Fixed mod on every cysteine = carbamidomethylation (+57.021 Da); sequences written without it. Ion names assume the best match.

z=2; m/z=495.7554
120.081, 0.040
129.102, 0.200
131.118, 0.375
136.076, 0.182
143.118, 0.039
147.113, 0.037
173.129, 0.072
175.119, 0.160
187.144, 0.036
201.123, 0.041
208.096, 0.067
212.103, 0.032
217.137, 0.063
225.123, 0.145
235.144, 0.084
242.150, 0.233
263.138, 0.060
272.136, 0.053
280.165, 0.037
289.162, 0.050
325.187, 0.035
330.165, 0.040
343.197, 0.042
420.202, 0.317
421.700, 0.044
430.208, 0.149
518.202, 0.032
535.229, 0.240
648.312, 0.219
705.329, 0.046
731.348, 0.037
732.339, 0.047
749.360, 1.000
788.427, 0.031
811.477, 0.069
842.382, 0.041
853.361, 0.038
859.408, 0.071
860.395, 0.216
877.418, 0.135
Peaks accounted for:
y1 175.119
b2-NH3 225.123
b2 242.150
y2-NH3 272.136
y2 289.162
b3-H2O 325.187
internal TLD 330.165
b3 343.197
y3 420.202
y7-H2O++ 430.208
y4-NH3 518.202
y4 535.229
y5 648.312
y6-H2O 731.348
y6-NH3 732.339
y6 749.360
y7-H2O 859.408
y7-NH3 860.395
y7 877.418
Candidate peptides: {"IQTLDMNR": 0.99}
Modifications: none | Elemental formula: C40H71N13O14S | Precursor error: -0.2 ppm | Explained intensity: 66% | Bond coverage: 7 of 7 | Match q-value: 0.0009 | Organism: Fervidobacterium pennivorans | Measured neutral mass: 989.496 Da

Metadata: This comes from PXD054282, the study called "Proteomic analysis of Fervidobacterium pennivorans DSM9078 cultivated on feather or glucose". In terms of species, the sample is from Fervidobacterium pennivorans DSM 9078. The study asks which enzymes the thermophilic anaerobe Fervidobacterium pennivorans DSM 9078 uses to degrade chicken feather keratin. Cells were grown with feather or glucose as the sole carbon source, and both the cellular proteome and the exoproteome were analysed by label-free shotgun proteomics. Recorded for this sample: strain: DSM 9078; genome: CP003260. Protease: trypsin. The mass spectrometer used for acquisition was Orbitrap Exploris 480.